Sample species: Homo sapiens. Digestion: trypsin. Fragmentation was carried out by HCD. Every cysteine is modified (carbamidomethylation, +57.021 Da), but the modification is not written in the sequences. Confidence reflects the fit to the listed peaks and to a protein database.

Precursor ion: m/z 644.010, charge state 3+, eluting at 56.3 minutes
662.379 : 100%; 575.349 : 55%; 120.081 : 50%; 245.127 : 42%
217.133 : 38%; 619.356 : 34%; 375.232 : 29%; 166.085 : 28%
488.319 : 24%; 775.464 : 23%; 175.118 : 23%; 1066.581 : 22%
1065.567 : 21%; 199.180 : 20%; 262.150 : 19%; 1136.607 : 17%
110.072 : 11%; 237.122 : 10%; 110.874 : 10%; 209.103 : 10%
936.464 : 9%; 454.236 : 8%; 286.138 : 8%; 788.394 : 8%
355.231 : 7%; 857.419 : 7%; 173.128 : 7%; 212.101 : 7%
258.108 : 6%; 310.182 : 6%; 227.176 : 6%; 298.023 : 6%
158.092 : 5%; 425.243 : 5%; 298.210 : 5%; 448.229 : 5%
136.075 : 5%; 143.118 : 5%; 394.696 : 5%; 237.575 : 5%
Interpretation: IIQEQDAGLDALSSIISR at M+1 (confidence 75%); IIQEQ[+0.9840]DAGLDALSSIISR (confidence 15%)
Organism: Homo sapiens
Peak assignments for the first candidate: y1-NH3 (158.092) | y1 (175.118) | a2 (199.180) | b2 (227.176) | y2-NH3 (245.127) | internal-QE (258.108) | y2 (262.150) | internal-GLD (286.138) | b3 (355.231) | y3 (375.232) | y4 (488.319) | y5 (575.349) | y6 (662.379) | y7 (775.464)